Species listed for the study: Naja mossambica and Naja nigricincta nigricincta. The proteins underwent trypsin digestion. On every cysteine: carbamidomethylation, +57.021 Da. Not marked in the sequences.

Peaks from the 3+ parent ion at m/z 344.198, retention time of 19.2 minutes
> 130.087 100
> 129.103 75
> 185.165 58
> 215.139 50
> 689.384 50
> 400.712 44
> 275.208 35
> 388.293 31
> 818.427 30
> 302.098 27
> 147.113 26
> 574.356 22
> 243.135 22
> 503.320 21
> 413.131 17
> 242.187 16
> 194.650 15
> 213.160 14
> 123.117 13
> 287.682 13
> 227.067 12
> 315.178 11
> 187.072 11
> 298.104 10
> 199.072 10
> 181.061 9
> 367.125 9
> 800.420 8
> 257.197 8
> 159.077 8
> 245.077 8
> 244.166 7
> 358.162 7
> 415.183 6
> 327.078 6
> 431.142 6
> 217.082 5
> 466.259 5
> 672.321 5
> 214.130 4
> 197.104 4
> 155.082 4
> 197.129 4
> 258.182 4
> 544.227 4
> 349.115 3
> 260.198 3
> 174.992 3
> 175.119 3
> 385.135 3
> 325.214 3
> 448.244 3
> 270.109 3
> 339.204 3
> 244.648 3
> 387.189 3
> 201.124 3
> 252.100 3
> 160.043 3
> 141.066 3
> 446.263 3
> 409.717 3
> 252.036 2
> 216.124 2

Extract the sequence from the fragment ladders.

Precursor: m/z 344.198; charge: 3+; neutral mass: 1029.572 Da.

In the y series, reading runs from the C-terminus and begins at water plus a proton (19.018):
y1 147.113: +128.095 = K
y2 275.208: +128.095 = K
y3 388.293: +113.085 = L/I
y4 503.320: +115.027 = D
y5 574.356: +71.036 = A
y6 689.384: +115.028 = D
y7 818.427: +129.043 = E
Intact peptide (MH+) less the final y ion: 212.15 = maybe L/I + V; order not shown

Result: <212.15>EDADLKK, incomplete where a mass is shown. I and L are not distinguished.

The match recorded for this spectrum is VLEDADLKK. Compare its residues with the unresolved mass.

212.15: VL, 212.152 by calculation
The whole peptide comes to 1029.571 Da, against 1029.572 measured.

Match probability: 0.99
Fragment matches:
147.113  y1
275.208  y2
388.293  y3
194.650  y3(2+)
503.320  y4
574.356  y5
287.682  y5(2+)
689.384  y6
818.427  y7
409.717  y7(2+)
466.259  y8(2+)
213.160  b2
129.103  y1-H2O
130.087  y1-NH3
257.197  y2-H2O
258.182  y2-NH3
800.420  y7-H2O
400.712  y7-H2O(2+)
185.165  a2
159.077  DA-CO internal
187.072  DA internal
215.139  LE-CO internal
217.082  ED-CO internal
227.067  ED-H2O internal
242.187  LK internal
243.135  LE internal
245.077  ED internal
302.098  DAD internal
358.162  LED internal
415.183  DADL internal
431.142  EDAD internal